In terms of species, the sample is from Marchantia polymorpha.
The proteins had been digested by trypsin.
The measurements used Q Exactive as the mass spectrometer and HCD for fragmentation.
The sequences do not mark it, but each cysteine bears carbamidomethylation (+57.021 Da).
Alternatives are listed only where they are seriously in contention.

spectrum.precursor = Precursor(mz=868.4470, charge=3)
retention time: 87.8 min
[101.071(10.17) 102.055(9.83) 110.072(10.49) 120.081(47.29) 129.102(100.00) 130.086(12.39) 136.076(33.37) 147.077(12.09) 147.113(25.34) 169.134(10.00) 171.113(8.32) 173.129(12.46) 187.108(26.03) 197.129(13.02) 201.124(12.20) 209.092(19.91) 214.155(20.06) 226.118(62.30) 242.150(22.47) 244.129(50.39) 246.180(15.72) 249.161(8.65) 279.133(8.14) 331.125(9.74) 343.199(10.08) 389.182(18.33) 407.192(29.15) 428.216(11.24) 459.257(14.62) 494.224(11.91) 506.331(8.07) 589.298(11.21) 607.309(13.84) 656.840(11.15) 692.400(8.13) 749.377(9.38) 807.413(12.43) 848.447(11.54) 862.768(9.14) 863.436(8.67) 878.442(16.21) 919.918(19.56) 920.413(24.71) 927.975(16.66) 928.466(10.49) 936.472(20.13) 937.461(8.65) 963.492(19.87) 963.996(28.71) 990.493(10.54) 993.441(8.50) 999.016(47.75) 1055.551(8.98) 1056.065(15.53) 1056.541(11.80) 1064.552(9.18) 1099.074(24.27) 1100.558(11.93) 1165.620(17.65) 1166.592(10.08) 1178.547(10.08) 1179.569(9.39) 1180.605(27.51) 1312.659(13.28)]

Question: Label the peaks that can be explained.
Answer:
147.113 → y1
246.180 → y2
506.331 → y4
692.400 → y6
807.413 → y7
936.472 → y8
1064.552 → y9
1165.620 → y10
1312.659 → y11
656.840 → y11++
878.442 → y15++
927.975 → y16++
963.492 → y17++
999.016 → y18++
1055.551 → y19++
1099.074 → y20++
1180.605 → y21++
244.129 → b2
407.192 → b3
494.224 → b4
607.309 → b5
749.377 → b7
848.447 → b8
1178.547 → b11
1179.569 → b21++
129.102 → y1-H2O
130.086 → y1-NH3
990.493 → y18-NH3++
226.118 → b2-H2O
389.182 → b3-H2O
589.298 → b5-H2O
862.768 → precursor-NH3+++
171.113 → AV internal
173.129 → SI-CO internal
201.124 → SI internal
242.150 → AAV internal
331.125 → TND internal
343.199 → SIAA internal
102.055 → immonium E
120.081 → immonium F
136.076 → immonium Y
963.996 → y17++ isotope

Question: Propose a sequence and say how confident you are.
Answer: DKYSIAAVTNDIFTKEDGEFLVK (99%)

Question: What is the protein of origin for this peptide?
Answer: Urease accessory protein G (AXG93_2145s1800, A0A176VYN0), residues 111 to 133.

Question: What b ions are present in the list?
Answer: b2, b3, b4, b5, b7, b8, b11 and b21.